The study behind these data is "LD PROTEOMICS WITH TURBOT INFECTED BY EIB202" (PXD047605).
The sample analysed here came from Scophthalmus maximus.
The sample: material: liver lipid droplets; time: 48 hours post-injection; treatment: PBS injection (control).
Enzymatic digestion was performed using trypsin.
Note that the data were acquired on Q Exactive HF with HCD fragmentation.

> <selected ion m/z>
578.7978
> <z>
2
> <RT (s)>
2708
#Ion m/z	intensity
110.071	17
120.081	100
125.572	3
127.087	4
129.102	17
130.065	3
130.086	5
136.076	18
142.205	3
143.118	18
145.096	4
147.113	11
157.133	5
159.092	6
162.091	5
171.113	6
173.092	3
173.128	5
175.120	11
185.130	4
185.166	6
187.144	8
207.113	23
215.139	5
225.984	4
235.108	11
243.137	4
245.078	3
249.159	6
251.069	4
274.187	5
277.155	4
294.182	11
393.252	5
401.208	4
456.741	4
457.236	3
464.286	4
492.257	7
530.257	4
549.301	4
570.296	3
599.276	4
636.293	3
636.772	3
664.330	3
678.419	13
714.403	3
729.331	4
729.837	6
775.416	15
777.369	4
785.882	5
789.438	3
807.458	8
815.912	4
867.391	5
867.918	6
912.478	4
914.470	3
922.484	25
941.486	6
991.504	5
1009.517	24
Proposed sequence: FSDETLAVFK - high
Mods: none | Calculated monoisotopic mass: 1155.5812 Da | Precursor mass error: -0.1 ppm | Share of listed intensity explained: 59% | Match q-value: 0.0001 | Residues whose order the peaks leave open: T5-L6
What each peak is:
- 120.081: imm F
- 129.102: y1-H2O
- 130.086: y1-NH3
- 143.118: AV-CO internal
- 147.113: y1
- 157.133: LA-CO internal
- 171.113: AV internal
- 185.130: LA internal
- 187.144: TL-CO internal
- 207.113: a2
- 215.139: TL internal
- 235.108: b2
- 245.078: DE internal
- 277.155: y2-NH3
- 294.182: y2
- 393.252: y3
- 464.286: y4
- 678.419: y6
- 789.438: y7-H2O
- 807.458: y7
- 922.484: y8
- 991.504: y9-H2O
- 1009.517: y9